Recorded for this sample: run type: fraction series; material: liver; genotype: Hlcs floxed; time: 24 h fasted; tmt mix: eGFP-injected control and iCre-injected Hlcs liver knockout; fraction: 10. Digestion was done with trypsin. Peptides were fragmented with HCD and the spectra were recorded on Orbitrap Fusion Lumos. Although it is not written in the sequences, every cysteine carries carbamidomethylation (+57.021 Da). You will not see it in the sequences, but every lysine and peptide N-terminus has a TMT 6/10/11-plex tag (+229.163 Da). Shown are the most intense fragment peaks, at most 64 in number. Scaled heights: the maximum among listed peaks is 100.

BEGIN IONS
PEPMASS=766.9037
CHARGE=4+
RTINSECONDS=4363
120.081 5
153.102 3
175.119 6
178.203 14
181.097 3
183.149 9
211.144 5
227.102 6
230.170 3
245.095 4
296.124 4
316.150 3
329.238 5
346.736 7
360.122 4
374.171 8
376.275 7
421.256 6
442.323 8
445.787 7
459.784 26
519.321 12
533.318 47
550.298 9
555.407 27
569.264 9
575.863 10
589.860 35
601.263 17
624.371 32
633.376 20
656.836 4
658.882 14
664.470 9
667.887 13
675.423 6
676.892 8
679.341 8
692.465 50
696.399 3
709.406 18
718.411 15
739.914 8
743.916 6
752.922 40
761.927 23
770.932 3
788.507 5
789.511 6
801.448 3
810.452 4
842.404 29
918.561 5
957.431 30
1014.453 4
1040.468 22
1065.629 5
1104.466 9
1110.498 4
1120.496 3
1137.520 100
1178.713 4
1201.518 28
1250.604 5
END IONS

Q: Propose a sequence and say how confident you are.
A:
* VILHPEFLSSTSPLLPM[Oxidation]DYEEFVR, probability 99%

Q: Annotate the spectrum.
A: 120.081 = Imm-F, 175.119 = y1, 183.149 = int. PL-CO, 211.144 = int. PL, 227.102 = int. PE, 230.170 = intact tag, 245.095 = int. PM[Oxidation], 329.238 = b1, 346.736 = b4++, 360.122 = int. PM[Oxidation]D, 374.171 = int. PEF, 421.256 = y3, 442.323 = b2, 459.784 = b6++, 533.318 = b7++, 550.298 = y4, 555.407 = b3, 569.264 = y9-CH4SO++, 589.860 = b8++, 601.263 = y9++, 624.371 = b9-H2O++, 633.376 = b9++, 664.470 = a4, 667.887 = b10-H2O++, 676.892 = b10++, 679.341 = y5, 692.465 = b4, 718.411 = b11-H2O++, 761.927 = b12-H2O++, 770.932 = b12++, 789.511 = b5, 810.452 = b13-H2O++, 842.404 = y6, 918.561 = b6, 957.431 = y7, 1040.468 = y8-CH4SO, 1065.629 = b7, 1104.466 = y8, 1137.520 = y9-CH4SO, 1178.713 = b8, 1201.518 = y9, 1250.604 = y10-CH4SO